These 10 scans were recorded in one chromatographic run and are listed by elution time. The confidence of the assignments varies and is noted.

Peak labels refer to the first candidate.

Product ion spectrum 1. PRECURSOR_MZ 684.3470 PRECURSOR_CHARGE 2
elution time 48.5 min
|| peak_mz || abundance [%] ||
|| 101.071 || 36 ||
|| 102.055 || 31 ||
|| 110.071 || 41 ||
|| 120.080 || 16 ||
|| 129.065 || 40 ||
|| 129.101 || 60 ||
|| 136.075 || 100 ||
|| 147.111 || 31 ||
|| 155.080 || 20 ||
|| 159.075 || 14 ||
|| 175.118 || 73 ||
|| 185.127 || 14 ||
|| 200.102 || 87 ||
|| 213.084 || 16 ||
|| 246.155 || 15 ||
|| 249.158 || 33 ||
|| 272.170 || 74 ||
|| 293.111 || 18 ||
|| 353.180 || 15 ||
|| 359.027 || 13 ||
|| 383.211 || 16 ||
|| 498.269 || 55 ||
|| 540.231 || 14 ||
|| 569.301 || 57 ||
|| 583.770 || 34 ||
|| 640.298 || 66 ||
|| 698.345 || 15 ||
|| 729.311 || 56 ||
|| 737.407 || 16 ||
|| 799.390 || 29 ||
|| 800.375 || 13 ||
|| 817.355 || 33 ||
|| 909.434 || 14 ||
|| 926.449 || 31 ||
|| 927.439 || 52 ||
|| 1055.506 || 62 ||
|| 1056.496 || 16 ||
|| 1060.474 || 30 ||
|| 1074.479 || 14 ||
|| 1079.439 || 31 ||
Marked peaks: 175.12 y1; 272.17 y2; 498.27 y4; 698.35 y6; 927.44 y8; 1055.51 y9; 129.07 b2; 200.10 b3; 569.30 b6; 799.39 b8; 909.43 y8-18; 101.07 a2; 185.13 int. AL; 102.06 imm. E
Rank 1: GAALQQTQ[+0.9840]APEPR (0.99)
Chemical formula: C57H94N18O21
Protein match: Microtubule-associated protein 1A (Map1a, Q9QYR6)
Stretches of unproven order: G1-A2, P10-E11

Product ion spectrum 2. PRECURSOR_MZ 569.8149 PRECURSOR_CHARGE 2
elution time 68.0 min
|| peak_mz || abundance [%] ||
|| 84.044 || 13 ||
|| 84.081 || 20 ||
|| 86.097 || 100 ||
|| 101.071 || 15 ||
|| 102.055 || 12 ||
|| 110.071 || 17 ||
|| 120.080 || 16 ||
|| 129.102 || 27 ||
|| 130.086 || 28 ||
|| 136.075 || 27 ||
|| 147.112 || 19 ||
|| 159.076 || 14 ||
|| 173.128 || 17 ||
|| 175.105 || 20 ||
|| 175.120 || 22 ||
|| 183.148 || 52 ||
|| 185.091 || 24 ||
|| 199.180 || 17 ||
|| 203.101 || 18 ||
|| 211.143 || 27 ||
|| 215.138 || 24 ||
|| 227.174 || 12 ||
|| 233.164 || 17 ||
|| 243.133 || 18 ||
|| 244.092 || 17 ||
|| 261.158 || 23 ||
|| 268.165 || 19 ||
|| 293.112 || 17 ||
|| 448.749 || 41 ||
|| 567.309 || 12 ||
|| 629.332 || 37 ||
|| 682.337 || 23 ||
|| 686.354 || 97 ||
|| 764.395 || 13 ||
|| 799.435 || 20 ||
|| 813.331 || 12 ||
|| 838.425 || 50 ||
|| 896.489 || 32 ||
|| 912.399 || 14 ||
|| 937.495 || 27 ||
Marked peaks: 175.12 y1; 629.33 y7; 686.35 y8; 799.44 y9; 896.49 y10; 448.75 y10^2+; 243.13 b2; 215.14 a2; 268.17 int. PLG; 84.04 imm. E-18; 86.10 imm. L/I; 102.06 imm. E
Rank 1: LEPLGPGGVSGR (0.90)
Chemical formula: C49H83N15O16
Protein match: Protein bassoon (Bsn, O88737)
Stretches of unproven order: L1-E2, P6-G11

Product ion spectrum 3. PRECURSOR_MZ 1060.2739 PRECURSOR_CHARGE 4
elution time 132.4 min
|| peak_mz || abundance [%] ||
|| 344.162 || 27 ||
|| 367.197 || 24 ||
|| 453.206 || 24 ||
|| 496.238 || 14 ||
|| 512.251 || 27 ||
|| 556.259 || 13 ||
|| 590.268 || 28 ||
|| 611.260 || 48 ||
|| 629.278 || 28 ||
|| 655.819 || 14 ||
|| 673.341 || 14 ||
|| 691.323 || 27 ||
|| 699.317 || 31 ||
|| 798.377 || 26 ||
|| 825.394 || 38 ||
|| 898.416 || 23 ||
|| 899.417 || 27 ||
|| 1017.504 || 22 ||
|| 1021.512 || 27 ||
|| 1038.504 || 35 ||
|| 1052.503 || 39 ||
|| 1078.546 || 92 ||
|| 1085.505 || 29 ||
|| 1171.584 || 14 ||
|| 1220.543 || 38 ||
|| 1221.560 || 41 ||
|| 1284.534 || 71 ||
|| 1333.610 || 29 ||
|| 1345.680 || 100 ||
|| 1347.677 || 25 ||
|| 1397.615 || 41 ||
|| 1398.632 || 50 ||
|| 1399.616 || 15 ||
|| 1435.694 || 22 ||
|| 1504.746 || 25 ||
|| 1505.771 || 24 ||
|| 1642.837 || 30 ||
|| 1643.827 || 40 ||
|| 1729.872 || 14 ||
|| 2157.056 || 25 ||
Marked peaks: 1345.68 y12; 673.34 y12^2+; 1642.84 y15; 1729.87 y16; 1078.55 y20^2+; 1171.58 y22^2+; 629.28 b6; 898.42 b9; 1021.51 y19-17^2+; 611.26 b6-18; 344.16 int. PM[+15.9949]V; 367.20 int. PATP; 496.24 int. PATPE; 556.26 int. PEVTE; 899.42 b9 13C; 1643.83 y15 13C
Rank 1: DEPSSLPATPEVTEPM[+15.9949]VVSVPSLESPSLPESSPNHILHSK with an M+1 precursor (0.55); alternatively another sequence or form (0.45)

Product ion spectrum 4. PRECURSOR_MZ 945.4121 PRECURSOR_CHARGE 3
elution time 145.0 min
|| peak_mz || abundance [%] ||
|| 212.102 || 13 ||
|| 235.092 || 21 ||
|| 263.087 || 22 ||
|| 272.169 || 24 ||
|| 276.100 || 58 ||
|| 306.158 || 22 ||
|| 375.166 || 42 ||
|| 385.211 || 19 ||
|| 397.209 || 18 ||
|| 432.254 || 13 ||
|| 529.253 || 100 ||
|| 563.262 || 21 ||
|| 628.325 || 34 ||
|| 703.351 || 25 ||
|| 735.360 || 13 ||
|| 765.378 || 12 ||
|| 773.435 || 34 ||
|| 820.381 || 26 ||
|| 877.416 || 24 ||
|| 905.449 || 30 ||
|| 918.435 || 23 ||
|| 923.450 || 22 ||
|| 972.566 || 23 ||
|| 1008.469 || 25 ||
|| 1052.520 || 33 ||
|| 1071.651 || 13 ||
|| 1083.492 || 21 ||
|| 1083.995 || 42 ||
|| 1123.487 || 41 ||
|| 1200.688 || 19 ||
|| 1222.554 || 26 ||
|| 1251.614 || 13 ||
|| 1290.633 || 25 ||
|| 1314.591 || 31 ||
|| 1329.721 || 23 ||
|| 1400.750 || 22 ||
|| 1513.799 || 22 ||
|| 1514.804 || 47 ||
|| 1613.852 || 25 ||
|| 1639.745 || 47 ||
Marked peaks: 272.17 y2; 529.25 y4; 628.33 y5; 765.38 y6; 923.45 y8; 1314.59 y11; 1639.75 y14; 820.38 y14^2+; 1083.49 y19^2+; 263.09 b2; 306.16 y5-17^2+; 905.45 y8-18; 235.09 a2; 397.21 int. DAPI; 1084.00 y19^2+ 13C
Rank 1: MMYGVSPWGDAPIDFEN[+0.9840]SAHVPC[+57.0215]PR (0.85); alternatively another sequence or form (0.15)
Chemical formula: C125H180N32O38S3
Protein match: Acetyl-CoA carboxylase 1 (Acaca, Q5SWU9)
Stretches of unproven order: Y3-S6, P7-A11, P12-D14, F15-N17, S18-A19, P22-C23, P24-R25

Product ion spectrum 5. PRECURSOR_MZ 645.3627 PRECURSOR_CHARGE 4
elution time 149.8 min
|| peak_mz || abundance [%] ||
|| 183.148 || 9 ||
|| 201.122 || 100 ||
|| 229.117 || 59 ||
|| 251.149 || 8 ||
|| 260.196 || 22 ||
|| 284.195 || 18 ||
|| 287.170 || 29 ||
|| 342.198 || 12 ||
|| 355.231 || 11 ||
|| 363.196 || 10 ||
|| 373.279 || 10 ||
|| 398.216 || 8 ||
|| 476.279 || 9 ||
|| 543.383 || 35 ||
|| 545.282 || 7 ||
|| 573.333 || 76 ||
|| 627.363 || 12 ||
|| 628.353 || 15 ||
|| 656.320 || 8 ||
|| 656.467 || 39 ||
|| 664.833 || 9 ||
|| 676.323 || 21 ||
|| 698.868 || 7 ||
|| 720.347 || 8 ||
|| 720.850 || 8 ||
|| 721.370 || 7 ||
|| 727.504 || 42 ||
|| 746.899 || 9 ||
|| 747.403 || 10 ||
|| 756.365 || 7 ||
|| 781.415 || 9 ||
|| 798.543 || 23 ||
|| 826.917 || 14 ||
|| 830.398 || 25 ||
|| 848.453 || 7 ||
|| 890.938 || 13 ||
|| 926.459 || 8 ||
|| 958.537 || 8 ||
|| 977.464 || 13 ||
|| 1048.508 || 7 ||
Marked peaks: 260.20 y2; 373.28 y3; 543.38 y5; 656.47 y6; 727.50 y7; 798.54 y8; 958.54 y18^2+; 229.12 b2; 342.20 b3; 746.90 b14^2+; 826.92 b15^2+; 890.94 b16^2+; 926.46 b17^2+; 628.35 y12-17^2+; 201.12 a2; 284.20 int. LGL; 355.23 int. ALGL; 747.40 b14^2+ 13C
Rank 1: DLLPSHSTIAK[+14.0157]ESVC[+57.0215]QAALGLILK (0.30); alternatively DLLPSHSTIAKE[+14.0157]SVC[+57.0215]QAALGLILK (0.05); alternatively another sequence or form (0.65)

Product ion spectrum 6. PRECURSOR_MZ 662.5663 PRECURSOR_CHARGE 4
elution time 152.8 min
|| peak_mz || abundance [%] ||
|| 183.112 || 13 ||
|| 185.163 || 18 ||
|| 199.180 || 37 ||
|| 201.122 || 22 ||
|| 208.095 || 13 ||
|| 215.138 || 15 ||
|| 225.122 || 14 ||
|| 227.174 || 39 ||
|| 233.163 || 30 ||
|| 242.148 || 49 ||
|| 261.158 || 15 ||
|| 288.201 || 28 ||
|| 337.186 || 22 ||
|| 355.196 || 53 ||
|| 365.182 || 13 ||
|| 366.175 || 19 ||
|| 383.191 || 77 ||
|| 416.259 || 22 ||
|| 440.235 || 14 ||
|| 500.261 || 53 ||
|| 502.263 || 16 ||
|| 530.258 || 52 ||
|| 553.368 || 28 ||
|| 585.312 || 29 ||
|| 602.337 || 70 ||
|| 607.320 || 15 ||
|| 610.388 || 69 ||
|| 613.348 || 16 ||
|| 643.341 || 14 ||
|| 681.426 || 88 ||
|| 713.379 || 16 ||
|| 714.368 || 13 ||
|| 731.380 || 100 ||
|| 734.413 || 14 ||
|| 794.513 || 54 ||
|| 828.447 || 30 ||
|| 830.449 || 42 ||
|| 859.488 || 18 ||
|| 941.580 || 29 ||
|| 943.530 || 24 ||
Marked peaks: nothing assigned
Rank 1: unassigned

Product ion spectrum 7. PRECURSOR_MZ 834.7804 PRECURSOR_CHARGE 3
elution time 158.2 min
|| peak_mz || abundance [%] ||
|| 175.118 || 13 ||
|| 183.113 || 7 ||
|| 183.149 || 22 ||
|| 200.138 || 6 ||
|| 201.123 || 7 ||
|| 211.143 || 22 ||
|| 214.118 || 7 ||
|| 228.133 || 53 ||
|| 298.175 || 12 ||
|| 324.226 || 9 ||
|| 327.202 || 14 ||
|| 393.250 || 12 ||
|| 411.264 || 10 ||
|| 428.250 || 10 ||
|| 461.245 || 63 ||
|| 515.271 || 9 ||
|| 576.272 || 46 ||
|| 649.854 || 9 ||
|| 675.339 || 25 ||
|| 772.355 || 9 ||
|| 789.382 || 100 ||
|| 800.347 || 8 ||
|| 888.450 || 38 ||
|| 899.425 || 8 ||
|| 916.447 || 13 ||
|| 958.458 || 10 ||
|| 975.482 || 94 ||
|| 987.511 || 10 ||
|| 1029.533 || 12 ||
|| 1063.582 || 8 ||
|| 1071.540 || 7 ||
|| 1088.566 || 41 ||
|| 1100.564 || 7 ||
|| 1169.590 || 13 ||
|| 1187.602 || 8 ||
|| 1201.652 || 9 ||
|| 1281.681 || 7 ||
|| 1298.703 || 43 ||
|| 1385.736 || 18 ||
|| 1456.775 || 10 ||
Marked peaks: 175.12 y1; 1071.54 b10
Rank 1: ELGFTHVSLSSEVM[+15.9949]PMVRIVPR with an M+2 precursor (0.25); alternatively ELGFTHVSLSSEVMPM[+15.9949]VRIVPR with an M+2 precursor (0.15); alternatively another sequence or form (0.60)

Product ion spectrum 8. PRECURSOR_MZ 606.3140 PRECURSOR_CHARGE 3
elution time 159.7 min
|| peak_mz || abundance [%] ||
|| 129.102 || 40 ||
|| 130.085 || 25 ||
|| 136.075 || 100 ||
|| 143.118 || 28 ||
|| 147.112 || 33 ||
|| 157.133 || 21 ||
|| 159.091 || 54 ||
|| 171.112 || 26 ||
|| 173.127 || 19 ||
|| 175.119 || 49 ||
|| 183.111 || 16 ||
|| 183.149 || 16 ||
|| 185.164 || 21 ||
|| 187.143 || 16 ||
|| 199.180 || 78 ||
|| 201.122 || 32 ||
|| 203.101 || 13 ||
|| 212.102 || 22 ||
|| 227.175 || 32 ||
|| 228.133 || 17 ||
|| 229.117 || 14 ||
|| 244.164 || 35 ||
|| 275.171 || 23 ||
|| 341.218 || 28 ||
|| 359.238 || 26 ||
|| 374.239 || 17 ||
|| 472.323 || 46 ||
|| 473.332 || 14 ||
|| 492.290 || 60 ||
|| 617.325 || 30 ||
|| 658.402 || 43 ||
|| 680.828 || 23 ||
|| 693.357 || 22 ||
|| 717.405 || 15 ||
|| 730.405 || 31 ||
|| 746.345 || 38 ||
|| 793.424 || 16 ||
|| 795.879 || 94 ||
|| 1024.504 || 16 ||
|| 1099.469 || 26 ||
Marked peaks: 147.11 y1; 275.17 y3; 374.24 y4; 617.33 y6; 730.41 y7; 1024.50 y9; 203.10 b2; 129.10 y1-18; 130.09 y1-17; 228.13 int. VAG; 136.08 imm. Y
Rank 1: TTSLELFMYLNEVAGK with an M+1 precursor (0.90)
Chemical formula: C82H130N18O26S
Stretches of unproven order: S3-F7, M8-Y9, N11-E12, A14-G15

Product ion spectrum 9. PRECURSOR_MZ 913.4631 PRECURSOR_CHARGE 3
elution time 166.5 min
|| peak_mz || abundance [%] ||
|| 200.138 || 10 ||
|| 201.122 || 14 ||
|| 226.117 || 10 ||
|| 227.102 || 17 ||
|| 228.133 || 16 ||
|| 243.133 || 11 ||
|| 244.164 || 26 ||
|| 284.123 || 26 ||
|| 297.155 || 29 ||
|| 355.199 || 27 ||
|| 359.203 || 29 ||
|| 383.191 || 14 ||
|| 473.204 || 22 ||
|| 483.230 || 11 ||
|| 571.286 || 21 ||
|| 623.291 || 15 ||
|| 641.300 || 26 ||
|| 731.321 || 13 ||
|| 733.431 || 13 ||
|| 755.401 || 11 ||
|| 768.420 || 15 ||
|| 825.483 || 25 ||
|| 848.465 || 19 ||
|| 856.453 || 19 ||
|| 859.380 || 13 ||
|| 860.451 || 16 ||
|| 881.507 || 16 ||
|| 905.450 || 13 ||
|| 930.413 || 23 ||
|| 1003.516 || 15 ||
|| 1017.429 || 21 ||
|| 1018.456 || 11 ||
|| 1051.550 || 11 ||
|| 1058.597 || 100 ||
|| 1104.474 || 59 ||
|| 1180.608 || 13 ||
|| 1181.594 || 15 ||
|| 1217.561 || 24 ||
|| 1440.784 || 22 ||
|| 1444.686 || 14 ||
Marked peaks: 244.16 y2; 731.32 y6; 859.38 y7; 930.41 y8; 1017.43 y9; 1104.47 y10; 1217.56 y11; 1444.69 y13; 641.30 b6; 1181.59 b12; 355.20 y3-17; 623.29 b6-18; 228.13 a3; 297.16 int. PAQ; 483.23 int. PAQW
Rank 1: SAPAQWPGVSSLINLLSSAQDEDQPK (0.90)
Chemical formula: C119H188N32O42
Protein match: DmX-like protein 2 (Dmxl2, Q8BPN8)
Stretches of unproven order: S1-W6, P7-L12, N14-L15, D21-Q24, P25-K26

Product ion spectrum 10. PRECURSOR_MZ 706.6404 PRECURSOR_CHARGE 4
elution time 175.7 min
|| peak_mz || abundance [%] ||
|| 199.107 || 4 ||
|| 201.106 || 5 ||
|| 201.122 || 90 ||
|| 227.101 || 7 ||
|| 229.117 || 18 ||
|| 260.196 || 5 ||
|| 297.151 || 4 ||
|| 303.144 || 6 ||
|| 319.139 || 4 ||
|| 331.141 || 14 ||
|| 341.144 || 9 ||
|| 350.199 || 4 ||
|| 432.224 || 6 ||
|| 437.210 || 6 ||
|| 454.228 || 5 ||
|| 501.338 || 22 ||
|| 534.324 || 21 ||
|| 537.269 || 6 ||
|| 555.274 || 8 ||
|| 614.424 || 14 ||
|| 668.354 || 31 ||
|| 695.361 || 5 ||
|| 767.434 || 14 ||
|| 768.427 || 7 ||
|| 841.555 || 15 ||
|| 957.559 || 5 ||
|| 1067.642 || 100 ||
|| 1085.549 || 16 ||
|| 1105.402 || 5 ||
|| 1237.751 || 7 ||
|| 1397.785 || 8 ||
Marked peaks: 260.20 y2; 501.34 y5; 614.42 y6; 841.56 y8; 1067.64 y10; 534.32 y10^2+; 1237.75 y12; 1397.79 y13; 229.12 b2; 201.12 a2; 199.11 int. PE-28; 227.10 int. PE; 319.14 int. GGFG; 331.14 int. GLC[+57.0215]; 341.14 int. PEN; 454.23 int. IPEN; 555.27 int. PN[+0.9840]GATL
Rank 1: DIPN[+0.9840]GATLLVGGFGLC[+57.0215]GIPENLIGALLK (0.70); alternatively DIPNGATLLVGGFGLC[+57.0215]GIPENLIGALLK with an M+1 precursor (0.20)
Protein match: Succinyl-CoA:3-ketoacid coenzyme A transferase 1, mitochondrial (Oxct1, Q9D0K2)

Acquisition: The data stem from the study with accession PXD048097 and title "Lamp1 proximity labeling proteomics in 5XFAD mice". Material from Mus musculus was analysed. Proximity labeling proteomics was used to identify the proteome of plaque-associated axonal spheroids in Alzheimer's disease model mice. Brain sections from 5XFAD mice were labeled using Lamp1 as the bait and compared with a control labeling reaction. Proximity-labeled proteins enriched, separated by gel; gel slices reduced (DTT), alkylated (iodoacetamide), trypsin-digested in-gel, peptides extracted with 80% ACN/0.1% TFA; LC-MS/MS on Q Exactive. The proteins underwent trypsin digestion. Instrument: Q Exactive; fragmentation: HCD.